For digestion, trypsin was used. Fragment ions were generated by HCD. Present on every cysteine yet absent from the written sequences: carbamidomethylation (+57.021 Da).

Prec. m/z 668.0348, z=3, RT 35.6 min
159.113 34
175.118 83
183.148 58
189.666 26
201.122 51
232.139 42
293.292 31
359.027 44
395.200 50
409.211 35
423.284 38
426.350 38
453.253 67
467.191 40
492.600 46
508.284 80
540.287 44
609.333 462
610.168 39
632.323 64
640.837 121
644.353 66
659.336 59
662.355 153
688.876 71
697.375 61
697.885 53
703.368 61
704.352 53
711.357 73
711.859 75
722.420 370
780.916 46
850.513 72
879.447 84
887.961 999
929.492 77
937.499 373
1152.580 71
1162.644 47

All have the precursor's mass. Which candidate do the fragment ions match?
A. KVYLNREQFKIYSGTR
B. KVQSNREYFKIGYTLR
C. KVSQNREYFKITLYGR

C, namely KVSQNREYFKITLYGR.

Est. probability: 99%
Fragment assignments:
887.96 y14(2+)
609.33 y5
937.50 y15(2+)
722.42 y6
662.36 precursor-NH3(3+)
640.84 b10(2+)
879.45 y14-NH3(2+)
175.12 y1
508.28 y4
850.51 y7
688.88 b11-NH3(2+)
1152.58 b9
632.32 b10-NH3(2+)
697.38 b11(2+)
395.20 y3
232.14 y2